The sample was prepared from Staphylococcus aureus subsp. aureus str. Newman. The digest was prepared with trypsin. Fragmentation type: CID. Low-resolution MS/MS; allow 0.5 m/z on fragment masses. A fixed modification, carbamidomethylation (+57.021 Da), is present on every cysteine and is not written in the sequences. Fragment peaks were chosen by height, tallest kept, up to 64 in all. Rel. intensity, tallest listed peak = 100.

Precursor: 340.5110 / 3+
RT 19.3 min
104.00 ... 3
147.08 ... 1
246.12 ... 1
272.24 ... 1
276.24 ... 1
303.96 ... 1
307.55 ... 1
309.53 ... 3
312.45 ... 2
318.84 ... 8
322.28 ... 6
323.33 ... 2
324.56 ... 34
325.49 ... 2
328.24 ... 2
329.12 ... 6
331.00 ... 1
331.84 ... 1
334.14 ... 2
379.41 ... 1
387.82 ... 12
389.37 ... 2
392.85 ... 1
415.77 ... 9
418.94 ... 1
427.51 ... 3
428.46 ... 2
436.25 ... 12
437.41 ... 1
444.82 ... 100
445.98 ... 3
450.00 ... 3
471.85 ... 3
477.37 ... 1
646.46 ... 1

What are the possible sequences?
MNKEQLEK
Assignment confidence: 99%
Lower-ranked matches: nothing close

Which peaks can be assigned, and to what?
389.37 y3 | 387.82 y6++ | 444.82 y7++

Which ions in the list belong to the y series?
y3, y6 and y7.